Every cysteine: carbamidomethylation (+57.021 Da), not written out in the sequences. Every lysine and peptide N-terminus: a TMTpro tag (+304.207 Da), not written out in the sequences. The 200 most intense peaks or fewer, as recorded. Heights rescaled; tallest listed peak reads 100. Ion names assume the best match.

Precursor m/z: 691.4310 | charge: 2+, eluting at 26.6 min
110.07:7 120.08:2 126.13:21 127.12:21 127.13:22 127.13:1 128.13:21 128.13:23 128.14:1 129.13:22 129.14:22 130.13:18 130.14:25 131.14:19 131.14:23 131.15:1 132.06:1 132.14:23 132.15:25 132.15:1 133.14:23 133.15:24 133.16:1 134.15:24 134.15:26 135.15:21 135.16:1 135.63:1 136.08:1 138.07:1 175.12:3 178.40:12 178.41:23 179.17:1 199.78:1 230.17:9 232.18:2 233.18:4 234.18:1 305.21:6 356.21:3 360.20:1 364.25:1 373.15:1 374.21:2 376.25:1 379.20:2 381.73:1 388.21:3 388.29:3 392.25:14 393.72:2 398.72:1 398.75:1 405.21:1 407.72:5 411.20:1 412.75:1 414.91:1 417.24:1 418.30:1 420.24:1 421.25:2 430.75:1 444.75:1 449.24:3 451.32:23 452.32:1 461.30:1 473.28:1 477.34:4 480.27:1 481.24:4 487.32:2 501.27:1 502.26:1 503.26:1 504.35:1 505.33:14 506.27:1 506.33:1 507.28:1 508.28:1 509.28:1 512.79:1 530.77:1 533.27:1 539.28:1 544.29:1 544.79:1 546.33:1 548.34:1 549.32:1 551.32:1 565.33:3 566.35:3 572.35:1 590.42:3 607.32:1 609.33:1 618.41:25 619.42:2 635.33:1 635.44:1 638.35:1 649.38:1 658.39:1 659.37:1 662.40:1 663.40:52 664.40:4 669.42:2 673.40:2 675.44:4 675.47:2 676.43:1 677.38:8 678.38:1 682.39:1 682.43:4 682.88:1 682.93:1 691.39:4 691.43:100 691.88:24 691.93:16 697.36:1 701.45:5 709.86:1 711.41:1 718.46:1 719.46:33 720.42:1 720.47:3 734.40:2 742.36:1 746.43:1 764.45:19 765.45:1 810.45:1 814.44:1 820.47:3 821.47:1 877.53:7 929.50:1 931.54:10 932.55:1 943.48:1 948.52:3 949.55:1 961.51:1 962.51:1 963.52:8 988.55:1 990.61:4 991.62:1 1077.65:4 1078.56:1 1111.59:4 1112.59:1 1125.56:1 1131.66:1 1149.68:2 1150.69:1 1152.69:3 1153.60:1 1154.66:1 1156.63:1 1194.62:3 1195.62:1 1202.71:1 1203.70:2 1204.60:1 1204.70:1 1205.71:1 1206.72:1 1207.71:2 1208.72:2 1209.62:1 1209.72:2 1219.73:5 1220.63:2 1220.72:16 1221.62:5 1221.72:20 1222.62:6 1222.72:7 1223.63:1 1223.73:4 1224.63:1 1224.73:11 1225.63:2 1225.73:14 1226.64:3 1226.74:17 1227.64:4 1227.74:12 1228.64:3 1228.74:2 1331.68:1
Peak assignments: 451.32 [y1]; 566.35 [y2]; 663.40 [y3]; 764.45 [y4]; 877.53 [y5]; 990.61 [y6]; 392.25 [b1]; 505.33 [b2]; 618.41 [b3]; 719.46 [b4]; 931.54 [b6]; 548.34 [y2-H2O]; 549.32 [y2-NH3]; 746.43 [y4-H2O]; 374.21 [y4-NH3 2+]; 430.75 [y5-NH3 2+]; 487.32 [b2-H2O]; 701.45 [b4-H2O]; 364.25 [a1]; 477.34 [a2]; 590.42 [a3]; 682.43 [prec-H2O 2+]; 691.43 [prec 2+]; 305.21 [tag ion]; 126.13 [reporter ion]; 127.12 [reporter ion]; 127.13 [reporter ion]; 127.13 [reporter ion]; 128.13 [reporter ion]; 128.13 [reporter ion]; 128.14 [reporter ion]; 129.13 [reporter ion]; 129.14 [reporter ion]; 130.13 [reporter ion]; 130.14 [reporter ion]; 131.14 [reporter ion]; 131.14 [reporter ion]; 131.15 [reporter ion]; 132.14 [reporter ion]; 132.15 [reporter ion]; 132.15 [reporter ion]; 133.14 [reporter ion]; 133.15 [reporter ion]; 133.16 [reporter ion]; 134.15 [reporter ion]; 134.15 [reporter ion]; 135.15 [reporter ion]; 135.16 [reporter ion]; 452.32 [y1 13C]; 506.33 [b2 13C]; 619.42 [b3 13C]; 664.40 [y3 13C]; 682.93 [prec-H2O 2+ 13C]; 691.93 [prec 2+ 13C]; 720.47 [b4 13C]; 765.45 [y4 13C]; 932.55 [b6 13C]; 991.62 [y6 13C]
Sequences that fit:
#1 SLLTPDK 99%
Precursor mass error: +0.1 ppm; Intensity explained: 67%; Backbone bonds with an ion: 6 of 6; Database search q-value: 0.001; From protein: Regulator of G-protein signaling 3 (RGS3, P49796); Position in protein: 244-250; Protein's organism: Homo sapiens; Order taken from the database: none
Likely co-fragmented peptide: DGTGVVEFVR (2+, m/z 691.88): 175.12 [y1]; 421.25 [y3]; 635.33 [b4]; 734.40 [b5]; 962.51 [b7]; 963.52 [y9]

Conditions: Species sampled: Homo sapiens. Protease used: trypsin. Fragmentation was carried out by HCD, with Orbitrap Fusion Lumos as the instrument.